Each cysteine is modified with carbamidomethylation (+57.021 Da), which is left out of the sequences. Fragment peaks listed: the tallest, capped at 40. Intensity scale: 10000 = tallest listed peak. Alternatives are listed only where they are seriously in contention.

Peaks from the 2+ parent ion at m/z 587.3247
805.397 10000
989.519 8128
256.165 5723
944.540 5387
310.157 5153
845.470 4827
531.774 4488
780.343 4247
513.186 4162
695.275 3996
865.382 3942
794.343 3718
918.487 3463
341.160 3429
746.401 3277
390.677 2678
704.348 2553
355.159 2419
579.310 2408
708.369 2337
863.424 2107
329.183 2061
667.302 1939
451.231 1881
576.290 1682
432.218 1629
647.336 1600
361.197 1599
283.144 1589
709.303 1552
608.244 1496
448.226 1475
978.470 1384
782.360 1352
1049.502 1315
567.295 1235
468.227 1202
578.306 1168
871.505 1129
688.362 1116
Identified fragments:
576.290,y4
704.348,y5 +Q
805.397,y6 +T
918.487,y7 +I
989.519,y8 +A
256.165,b3 +AIA
451.231,y7-NH3++
Likeliest peptide: AIAITQQICR [near certain, 99%]
Modified residues: only the fixed ones
Formula: C49H88N16O15S
Theoretical neutral mass: 1172.6336 Da
Error: +1.1 ppm
Bonds covered: 5 of 9
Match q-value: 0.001
Organism: Myxococcus xanthus
Observed mass: 1172.635 Da
Residues the ladder does not order: A1-I2, Q7-R10
Probable co-eluting peptide: HGASCPVAIAVSCSADR/3 at m/z 586.61, with b5 513.186, y5 608.244, y6 695.275, b7 709.303, b8 780.343, y7 794.343, y8 865.382, y9 978.470, y10 1049.502

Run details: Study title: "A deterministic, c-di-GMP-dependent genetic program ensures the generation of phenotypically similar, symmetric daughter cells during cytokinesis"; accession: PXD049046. Sample: Myxococcus xanthus. The sample: material: cells; treatment: biotin 100 µM and cephalexin 35 µg/ml; time: 4 h; medium: 1% CTT liquid medium; extract: streptavidin enrichment of biotinylated proteins, on-bead tryptic digest. Digested with trypsin. Instrument and fragmentation method: Orbitrap Exploris 480, HCD.